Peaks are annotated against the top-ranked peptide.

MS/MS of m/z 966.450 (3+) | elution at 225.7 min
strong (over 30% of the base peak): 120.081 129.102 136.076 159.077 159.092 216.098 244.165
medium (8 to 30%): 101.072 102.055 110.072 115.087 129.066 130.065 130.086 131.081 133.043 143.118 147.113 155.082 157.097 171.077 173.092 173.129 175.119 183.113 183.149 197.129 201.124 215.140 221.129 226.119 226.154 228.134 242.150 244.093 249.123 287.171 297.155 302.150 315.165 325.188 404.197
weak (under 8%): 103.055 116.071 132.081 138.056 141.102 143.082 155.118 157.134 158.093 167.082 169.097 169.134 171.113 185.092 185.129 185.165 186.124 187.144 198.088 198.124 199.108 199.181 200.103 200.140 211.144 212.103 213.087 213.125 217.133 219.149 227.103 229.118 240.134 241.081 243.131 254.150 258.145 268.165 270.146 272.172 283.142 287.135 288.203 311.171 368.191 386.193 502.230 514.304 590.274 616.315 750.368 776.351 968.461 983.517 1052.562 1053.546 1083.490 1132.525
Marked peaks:
129.10: y1-H2O
216.10: b3
120.08: F immonium
159.09: W immonium
136.08: Y immonium
244.17: y2
159.08: b2
131.08: a2
147.11: y1
404.20: y3
287.17: a4
101.07: Q immonium
130.09: y1-NH3
226.15: y2-H2O
228.13: internal-AGV
315.17: b4
133.04: C(cam) immonium
102.06: E immonium
297.16: b4-H2O
590.27: y4
776.35: y5
368.19: b5-H2O
198.09: b3-H2O
616.32: b7-H2O
Best match: SAGVATFVLQEEFDRYSGYWWC(+57.02)PK picked at isotope +1
ID confidence: 0.65
Close rivals: SAGVATFVLQ(+0.98)EEFDRYSGYWWC(+57.02)PK 0.20
A deamidated peptide is hard to tell from a heavier isotope of the unmodified one.
From protein: Dipeptidyl peptidase 8 (DPP8, Q6V1X1)
Protein positions: 265-288
Organism: Homo sapiens
Neutral mass: 2896.328 Da (M+1 peak)

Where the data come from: The sample derives from Homo sapiens. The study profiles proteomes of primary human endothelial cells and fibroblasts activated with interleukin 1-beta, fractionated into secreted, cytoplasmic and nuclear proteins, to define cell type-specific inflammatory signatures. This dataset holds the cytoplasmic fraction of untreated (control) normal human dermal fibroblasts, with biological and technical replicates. Experimental condition: material: primary fibroblasts; treatment: untreated control; extract: cytoplasmic fraction; method: LC-MS/MS data-dependent, Q Exactive, label-free. The proteins had been digested by trypsin. MS2 fragmentation method: HCD.